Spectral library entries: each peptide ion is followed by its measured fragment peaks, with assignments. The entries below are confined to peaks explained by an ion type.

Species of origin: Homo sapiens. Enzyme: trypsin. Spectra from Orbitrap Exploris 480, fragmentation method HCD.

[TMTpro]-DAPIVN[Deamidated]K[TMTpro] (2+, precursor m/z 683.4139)
'183.149','5' PI-CO internal
'211.144','5' PI internal
'282.180','3' API internal
'305.214','27' tag ion
'420.240','100' b1
'425.238','3' PIVN[Deamidated] internal
'451.319','77' y1
'463.282','15' a2
'491.277','62' b2
'566.345','39' y2
'588.329','14' b3
'665.413','41' y3
'673.417','17' a4
'674.412','6' parent-H2O^2
'701.413','47' b4
'772.484','6' a5
'778.497','8' y4
'800.481','30' b5
'875.549','64' y5
'915.508','47' b6
'946.587','43' y6
Confidence: near certain, 99%

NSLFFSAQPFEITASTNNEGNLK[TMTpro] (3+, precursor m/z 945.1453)
'120.081','41' imm. F
'173.092','5' TA internal
'174.087','6' a2
'184.072','5' b2-H2O
'197.128','4' IT-H2O internal
'200.103','4' AQ internal
'201.123','4' SL internal
'202.082','19' b2
'215.139','4' IT internal
'216.097','4' TN internal
'217.133','15' PF-CO internal
'226.118','4' QP internal
'245.128','15' PF internal
'261.159','4' LF internal
'267.148','4' FF-CO internal
'277.118','7' FE internal
'287.171','6' a3
'295.144','4' FF internal
'297.155','13' b3-H2O
'298.139','5' b3-NH3
'305.214','22' tag ion
'315.166','43' b3
'374.171','34' PFE internal
'451.319','100' y1
'462.234','11' b4
'487.255','9' PFEI internal
'564.403','43' y2
'609.302','4' b5
'678.446','11' y3
'718.441','5' y4-NH3
'735.468','43' y4
'846.500','6' y5-H2O
'864.509','13' y5
'895.431','4' b8
'978.554','8' y6
'1092.597','7' y7
'1193.644','5' y8
'1280.677','7' y9
'1351.710','5' y10
Confidence: near certain, 99%

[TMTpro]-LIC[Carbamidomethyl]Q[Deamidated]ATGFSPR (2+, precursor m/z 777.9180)
'120.081','71' imm. F
'158.092','17' y1-NH3
'175.119','53' y1
'255.144','60' y2-NH3
'272.171','48' y2
'305.214','74' tag ion
'342.177','20' y3-NH3
'390.303','32' a1
'418.298','100' b1
'531.381','41' b2
'563.292','14' y5
'664.339','12' y6
'691.412','26' b3
'735.377','61' y7
'768.908','13' parent-H2O^2
'820.455','32' b4
'891.490','26' b5
'992.538','18' b6
'1024.448','38' y9
'1049.558','26' b7
'1137.535','76' y10
'1196.628','20' b8
'1283.654','14' b9
Confidence: near certain, 99%